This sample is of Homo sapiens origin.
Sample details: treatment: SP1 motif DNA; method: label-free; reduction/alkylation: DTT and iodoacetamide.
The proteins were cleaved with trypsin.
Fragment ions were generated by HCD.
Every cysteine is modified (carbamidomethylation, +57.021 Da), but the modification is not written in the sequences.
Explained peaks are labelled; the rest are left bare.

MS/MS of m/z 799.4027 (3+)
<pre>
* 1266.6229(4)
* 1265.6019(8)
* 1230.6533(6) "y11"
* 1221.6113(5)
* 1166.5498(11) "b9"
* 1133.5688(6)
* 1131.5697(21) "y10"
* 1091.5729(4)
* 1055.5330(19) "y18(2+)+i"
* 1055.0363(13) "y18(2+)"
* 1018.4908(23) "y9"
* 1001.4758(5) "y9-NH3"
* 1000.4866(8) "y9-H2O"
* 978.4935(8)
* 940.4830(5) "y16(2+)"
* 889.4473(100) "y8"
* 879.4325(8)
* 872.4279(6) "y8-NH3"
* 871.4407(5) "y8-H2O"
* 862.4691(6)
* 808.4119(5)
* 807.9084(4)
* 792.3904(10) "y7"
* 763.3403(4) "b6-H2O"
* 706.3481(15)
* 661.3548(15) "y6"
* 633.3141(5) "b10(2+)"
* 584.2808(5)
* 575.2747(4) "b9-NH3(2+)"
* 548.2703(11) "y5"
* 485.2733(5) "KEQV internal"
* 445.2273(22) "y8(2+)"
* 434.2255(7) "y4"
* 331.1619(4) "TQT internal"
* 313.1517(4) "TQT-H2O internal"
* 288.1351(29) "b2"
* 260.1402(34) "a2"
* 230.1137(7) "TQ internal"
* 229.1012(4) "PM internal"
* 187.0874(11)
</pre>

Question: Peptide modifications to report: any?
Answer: Nope.

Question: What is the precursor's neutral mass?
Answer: In daltons, 2395.186, from (m/z − 1.00728) × 3.

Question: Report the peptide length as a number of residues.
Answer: Number of residues: 20.

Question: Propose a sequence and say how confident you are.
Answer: TWTQTYKEQVLEPMLNGTEK (prob. 99%)

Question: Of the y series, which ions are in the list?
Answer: y4, y5, y6, y7, y8, y9, y10, y11, y16 and y18.